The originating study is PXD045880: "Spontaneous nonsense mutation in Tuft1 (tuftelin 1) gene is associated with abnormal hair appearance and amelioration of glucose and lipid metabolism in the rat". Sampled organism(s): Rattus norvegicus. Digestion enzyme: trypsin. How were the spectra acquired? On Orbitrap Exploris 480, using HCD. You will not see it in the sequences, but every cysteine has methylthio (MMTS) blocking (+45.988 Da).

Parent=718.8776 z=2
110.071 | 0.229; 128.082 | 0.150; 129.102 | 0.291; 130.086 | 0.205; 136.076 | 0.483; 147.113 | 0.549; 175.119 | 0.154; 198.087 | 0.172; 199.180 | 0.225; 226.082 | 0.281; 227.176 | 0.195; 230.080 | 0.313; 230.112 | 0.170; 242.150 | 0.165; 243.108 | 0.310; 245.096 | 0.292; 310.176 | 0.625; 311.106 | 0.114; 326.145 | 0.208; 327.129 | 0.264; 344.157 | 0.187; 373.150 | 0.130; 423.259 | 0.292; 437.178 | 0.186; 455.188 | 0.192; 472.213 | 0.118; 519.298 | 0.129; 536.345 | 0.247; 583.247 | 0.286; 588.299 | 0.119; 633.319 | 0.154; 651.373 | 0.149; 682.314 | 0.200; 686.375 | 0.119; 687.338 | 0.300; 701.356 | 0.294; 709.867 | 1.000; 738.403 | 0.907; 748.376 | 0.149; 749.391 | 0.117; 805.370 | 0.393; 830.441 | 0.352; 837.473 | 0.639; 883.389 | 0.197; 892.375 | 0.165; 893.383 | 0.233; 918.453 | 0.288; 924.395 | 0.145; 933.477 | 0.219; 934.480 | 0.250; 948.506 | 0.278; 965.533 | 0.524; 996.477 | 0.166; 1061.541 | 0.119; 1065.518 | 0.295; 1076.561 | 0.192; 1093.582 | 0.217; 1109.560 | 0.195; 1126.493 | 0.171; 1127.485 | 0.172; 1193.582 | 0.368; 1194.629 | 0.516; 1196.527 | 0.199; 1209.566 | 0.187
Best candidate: QNTQQVSDILYK (confident, 99%)
Formula: C62H101N17O22; Calculated mass: 1435.7307 Da; Precursor error: +6.9 ppm; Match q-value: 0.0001; Observed mass: 1435.741 Da
Ion assignments: 129.102 y1-H2O; 130.086 y1-NH3; 136.076 Y immonium; 147.113 y1; 199.180 internal IL-CO; 226.082 b2-NH3; 227.176 internal IL; 230.112 internal TQ; 243.108 b2; 310.176 y2; 326.145 b3-H2O; 327.129 b3-NH3; 344.157 b3; 423.259 y3; 455.188 b4-NH3; 472.213 b4; 536.345 y4; 583.247 b5-NH3; 651.373 y5; 682.314 b6-NH3; 709.867 precursor-H2O 2+; 738.403 y6; 837.473 y7; 883.389 b8-H2O; 948.506 y8-NH3; 965.533 y8; 996.477 b9-H2O; 1076.561 y9-NH3; 1093.582 y9; 1109.560 b10-H2O; 1194.629 y10